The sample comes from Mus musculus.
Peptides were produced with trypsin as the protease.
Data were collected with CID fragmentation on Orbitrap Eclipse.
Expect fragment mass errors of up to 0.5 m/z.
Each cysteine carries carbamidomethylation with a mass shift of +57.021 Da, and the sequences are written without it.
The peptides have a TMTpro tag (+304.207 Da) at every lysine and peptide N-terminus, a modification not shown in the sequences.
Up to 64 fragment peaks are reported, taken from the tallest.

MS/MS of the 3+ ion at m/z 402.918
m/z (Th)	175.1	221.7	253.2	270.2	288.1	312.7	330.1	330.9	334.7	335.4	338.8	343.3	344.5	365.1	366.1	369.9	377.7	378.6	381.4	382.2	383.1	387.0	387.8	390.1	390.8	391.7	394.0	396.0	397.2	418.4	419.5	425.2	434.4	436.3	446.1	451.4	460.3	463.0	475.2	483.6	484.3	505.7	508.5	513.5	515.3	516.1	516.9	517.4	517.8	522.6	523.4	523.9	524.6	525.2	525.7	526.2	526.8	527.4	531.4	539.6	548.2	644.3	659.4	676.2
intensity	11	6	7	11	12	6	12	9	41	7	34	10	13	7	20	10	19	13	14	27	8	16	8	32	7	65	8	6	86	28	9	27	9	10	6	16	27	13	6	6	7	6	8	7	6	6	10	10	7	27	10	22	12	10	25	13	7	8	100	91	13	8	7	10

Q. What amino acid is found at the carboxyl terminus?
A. Arginine, symbol R.

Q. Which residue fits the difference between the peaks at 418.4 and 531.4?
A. For a gap of 113.0, the match is leucine or isoleucine (L/I), with residue mass 113.1.

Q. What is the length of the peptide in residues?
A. Residues: 7.

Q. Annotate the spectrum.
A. y1 (175.1), y2 (288.1), y3 (425.2), y4 (539.6), y5^2+ (338.8), b1 (418.4), b2 (531.4), b3^2+ (334.7), b4^2+ (391.7), b5^2+ (460.3), b6^2+ (516.9), b2-H2O (513.5), y4^2+ or y2-H2O (270.2), prec-H2O^3+ (397.2), b1 iso1 (419.5)

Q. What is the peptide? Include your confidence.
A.
1. LLHNHLR (0.99)

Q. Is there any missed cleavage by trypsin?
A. None.

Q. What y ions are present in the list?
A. y1, y2, y3, y4 and y5.